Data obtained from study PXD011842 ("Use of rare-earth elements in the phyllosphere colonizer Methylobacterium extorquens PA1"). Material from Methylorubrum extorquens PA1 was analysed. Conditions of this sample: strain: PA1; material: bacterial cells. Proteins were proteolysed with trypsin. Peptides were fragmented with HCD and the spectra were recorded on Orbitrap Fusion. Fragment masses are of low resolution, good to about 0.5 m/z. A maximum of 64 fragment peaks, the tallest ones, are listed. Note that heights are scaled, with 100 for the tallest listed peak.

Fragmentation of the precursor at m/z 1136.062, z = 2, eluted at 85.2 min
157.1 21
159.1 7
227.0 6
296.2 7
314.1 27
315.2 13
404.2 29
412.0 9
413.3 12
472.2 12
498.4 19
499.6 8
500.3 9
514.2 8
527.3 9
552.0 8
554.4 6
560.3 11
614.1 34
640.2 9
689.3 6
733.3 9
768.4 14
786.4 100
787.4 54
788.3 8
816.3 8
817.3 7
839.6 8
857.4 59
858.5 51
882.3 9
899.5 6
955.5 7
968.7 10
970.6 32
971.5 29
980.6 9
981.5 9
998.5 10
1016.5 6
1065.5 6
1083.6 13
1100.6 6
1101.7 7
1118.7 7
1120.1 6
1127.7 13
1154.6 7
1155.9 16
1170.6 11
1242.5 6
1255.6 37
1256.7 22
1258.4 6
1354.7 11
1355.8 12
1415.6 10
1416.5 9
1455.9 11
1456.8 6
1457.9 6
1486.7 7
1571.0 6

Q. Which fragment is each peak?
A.
y4: 404.2
y6: 560.3
y7: 689.3
y8: 786.4
y9: 857.4
y10: 970.6
y11: 1083.6
y12: 1154.6
y13: 1255.6
y14: 1354.7
y15: 1455.9
y16: 1571.0
b3: 314.1
b4: 500.3
b5: 614.1
b7: 816.3
b9: 1016.5
y8-H2O: 768.4
y11-H2O: 1065.5
b3-H2O: 296.2
b8-H2O: 899.5
b9-H2O: 998.5
b10-NH3: 1100.6
b11-H2O: 1170.6
a2: 157.1
a4: 472.2
imm. W: 159.1
y8 M+1: 787.4
y13 M+1: 1256.7
y14 M+1: 1355.8
y15 M+1: 1456.8

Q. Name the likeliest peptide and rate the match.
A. SPEWNSDTVTAILAPEGVDAAK
Confidence: 0.99

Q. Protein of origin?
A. Serine--glyoxylate aminotransferase (KEC54_10185, A0AAX3WMZ9), residues 304 to 325 (not unique: other genes encoding it, 1).

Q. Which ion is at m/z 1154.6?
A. The peak at m/z 1154.6 is assigned to y12, which represents the last 12 residues (AILAPEGVDAAK), charge 1+.

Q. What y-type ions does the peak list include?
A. y4, y6, y7, y8, y9, y10, y11, y12, y13, y14, y15 and y16.